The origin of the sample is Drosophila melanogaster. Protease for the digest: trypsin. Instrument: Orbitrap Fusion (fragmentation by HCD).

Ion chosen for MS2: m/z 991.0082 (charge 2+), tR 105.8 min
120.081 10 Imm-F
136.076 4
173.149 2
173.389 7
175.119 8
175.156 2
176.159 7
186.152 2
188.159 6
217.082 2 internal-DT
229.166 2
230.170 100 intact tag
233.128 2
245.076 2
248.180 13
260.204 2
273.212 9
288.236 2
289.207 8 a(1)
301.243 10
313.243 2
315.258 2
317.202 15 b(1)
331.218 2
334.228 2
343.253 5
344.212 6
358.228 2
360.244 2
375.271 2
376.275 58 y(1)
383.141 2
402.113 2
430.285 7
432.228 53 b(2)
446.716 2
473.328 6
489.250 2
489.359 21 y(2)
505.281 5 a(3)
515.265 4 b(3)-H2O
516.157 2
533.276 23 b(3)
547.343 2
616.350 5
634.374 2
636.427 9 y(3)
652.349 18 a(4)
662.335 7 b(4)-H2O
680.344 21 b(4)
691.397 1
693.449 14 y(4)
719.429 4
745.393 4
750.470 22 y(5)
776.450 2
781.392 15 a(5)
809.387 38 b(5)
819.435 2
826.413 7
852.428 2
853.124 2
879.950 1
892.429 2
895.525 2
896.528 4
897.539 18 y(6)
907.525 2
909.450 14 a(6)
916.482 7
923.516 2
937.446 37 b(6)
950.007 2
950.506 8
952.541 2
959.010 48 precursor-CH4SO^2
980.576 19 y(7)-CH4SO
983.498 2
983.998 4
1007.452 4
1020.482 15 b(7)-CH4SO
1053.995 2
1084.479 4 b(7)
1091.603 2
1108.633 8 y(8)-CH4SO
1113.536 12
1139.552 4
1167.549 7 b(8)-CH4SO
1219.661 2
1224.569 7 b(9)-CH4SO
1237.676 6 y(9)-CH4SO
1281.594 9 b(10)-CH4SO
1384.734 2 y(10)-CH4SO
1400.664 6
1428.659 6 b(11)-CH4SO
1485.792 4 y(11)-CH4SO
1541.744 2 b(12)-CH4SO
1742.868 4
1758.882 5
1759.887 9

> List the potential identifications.
#1 (+229.16)-SDTFEQM(+15.99)FGGFLK(+229.16) - 0.99

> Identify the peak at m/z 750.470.
The signal at m/z 750.470 corresponds to y(5), namely the last 5 residues (GGFLK), charge 1+.

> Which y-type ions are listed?
y1, y2, y3, y4, y5 and y6.

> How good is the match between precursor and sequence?
Theoretical m/z = 991.0107, thus error = -2.5 ppm.